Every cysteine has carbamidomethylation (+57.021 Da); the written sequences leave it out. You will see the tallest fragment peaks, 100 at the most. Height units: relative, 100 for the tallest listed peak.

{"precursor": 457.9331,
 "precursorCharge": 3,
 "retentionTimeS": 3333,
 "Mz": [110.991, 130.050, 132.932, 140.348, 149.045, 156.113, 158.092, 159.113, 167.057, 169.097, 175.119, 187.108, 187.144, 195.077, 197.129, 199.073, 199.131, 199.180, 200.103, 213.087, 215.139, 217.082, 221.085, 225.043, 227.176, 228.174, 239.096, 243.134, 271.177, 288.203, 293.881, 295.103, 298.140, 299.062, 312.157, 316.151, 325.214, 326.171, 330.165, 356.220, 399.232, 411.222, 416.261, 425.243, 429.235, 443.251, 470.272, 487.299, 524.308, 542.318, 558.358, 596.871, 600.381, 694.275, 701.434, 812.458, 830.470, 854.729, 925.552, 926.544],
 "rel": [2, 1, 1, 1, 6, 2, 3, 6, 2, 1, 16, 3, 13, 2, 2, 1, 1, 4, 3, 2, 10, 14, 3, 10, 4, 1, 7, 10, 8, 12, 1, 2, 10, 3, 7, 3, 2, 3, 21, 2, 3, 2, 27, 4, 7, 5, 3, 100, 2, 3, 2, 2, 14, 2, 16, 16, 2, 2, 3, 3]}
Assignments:
  175.119 y1
  288.203 y2
  416.261 y3
  487.299 y4
  600.381 y5
  701.434 y6
  830.470 y7
  187.108 b2
  316.151 b3
  429.235 b4
  542.318 b5
  158.092 y1-17
  271.177 y2-17
  399.232 y3-17
  470.272 y4-17
  812.458 y7-18
  925.552 y8-18
  169.097 b2-18
  298.140 b3-18
  411.222 b4-18
  524.308 b5-18
  159.113 a2
  187.144 internal TL-28
  197.129 internal TL-18
  199.073 internal SE-18
  199.180 internal LL-28
  200.103 internal AQ
  215.139 internal TL
  217.082 internal SE
  227.176 internal LL
  243.134 internal EL
  312.157 internal SEL-18
  330.165 internal SEL
  356.220 internal ELL
  443.251 internal SELL
Match: VSELLETLAQLR (99%)
Mods: none; Elemental formula: C60H106N16O20; Backbone bonds with an ion: 10 of 11; Source protein: Enoyl-CoA hydratase domain-containing protein 2, mitochondrial (ECHDC2, Q86YB7); Residues: 61-72; Organism: Homo sapiens; Neutral mass: 1370.777 Da; Stretches of unproven order: V1-S2

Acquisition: Material from Homo sapiens was analysed. Peptide fragmentation: HCD.